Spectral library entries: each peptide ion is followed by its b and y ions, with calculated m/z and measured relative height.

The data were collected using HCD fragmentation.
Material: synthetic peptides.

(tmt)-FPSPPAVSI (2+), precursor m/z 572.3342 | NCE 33
826.47: 100.0 b6
219.13: 75.0 y2
561.32: 62.0 b3
925.53: 40.0 b7
377.24: 23.0 b1
132.10: 19.0 y1
318.20: 5.0 y3
583.34: 5.0 y6
1012.57: 4.0 b8

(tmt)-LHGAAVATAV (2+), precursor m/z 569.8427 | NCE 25
425.26: 100.0 b7^2
475.78: 90.7 b8^2
389.74: 62.8 b6^2
511.30: 34.9 b9^2
340.21: 27.9 b5^2
189.12: 16.3 y2
290.17: 14.0 y3
778.48: 14.0 b6
849.51: 14.0 b7
361.21: 7.0 y4
679.41: 7.0 b5
480.31: 4.7 b2
950.56: 4.7 b8
608.37: 2.3 b4

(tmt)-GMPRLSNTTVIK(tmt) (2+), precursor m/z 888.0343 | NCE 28
376.28: 100.0 y1
489.36: 30.8 y2
418.23: 23.1 b2
1399.79: 23.1 b11
643.86: 15.4 b10^2
679.42: 15.4 y10^2
1286.71: 15.4 b10
588.43: 7.7 y3
671.39: 7.7 b4
689.48: 7.7 y4
700.40: 7.7 b11^2